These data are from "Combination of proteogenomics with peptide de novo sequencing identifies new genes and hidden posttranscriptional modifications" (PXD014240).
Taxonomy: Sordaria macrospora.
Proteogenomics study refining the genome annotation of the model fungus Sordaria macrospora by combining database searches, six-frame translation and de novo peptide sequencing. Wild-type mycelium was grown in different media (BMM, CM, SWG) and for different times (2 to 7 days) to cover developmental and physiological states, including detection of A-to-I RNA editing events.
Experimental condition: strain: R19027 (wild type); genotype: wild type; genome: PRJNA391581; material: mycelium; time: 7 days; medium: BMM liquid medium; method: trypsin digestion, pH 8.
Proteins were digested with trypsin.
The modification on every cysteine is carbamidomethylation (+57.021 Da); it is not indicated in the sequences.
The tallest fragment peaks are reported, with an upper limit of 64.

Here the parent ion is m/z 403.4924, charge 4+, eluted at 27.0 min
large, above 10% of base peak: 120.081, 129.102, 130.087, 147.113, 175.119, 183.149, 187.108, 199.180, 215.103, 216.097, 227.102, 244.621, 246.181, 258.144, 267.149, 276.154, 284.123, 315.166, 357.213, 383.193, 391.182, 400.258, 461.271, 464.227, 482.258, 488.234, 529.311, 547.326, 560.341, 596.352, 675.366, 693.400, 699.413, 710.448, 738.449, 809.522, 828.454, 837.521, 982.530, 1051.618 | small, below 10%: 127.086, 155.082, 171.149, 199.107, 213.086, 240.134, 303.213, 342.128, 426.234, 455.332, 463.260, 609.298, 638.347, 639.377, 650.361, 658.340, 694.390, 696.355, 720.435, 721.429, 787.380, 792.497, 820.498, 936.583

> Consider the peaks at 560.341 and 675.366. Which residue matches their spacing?
Taking the difference yields 115.025, in agreement with aspartate (D), residue mass 115.027.

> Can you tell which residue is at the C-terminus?
The residue is lysine (K).

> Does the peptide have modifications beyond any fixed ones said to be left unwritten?
Nope.

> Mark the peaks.
b(2) 2+ at 129.10; y(1)-NH3 at 130.09; y(1) at 147.11; internal VS at 187.11; internal PE-CO at 199.11; internal VD at 215.10; internal SQ at 216.10; internal PE at 227.10; y(2) at 246.18; internal PEG at 284.12; internal VSQ at 315.17; y(3)-NH3 at 357.21; internal VPEG at 383.19; y(4) at 461.27; internal PEGVV at 482.26; y(5) at 560.34; b(6) at 639.38; y(6)-NH3 at 658.34; y(6) at 675.37; b(7)-H2O at 720.44; b(7)-NH3 at 721.43; b(7) at 738.45; a(8) at 809.52; b(8)-NH3 at 820.50; b(8) at 837.52; b(9) at 936.58; b(10) at 1051.62

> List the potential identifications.
KKVPEGVVVDVSQVK (prob. 0.99)

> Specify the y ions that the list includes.
y1, y2, y4, y5 and y6.

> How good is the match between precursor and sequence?
Theoretical m/z 403.4924; mass error +0.1 ppm.

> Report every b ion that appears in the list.
b2, b6, b7, b8, b9 and b10.

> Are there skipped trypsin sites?
Uncut after K1 and K2; total 2.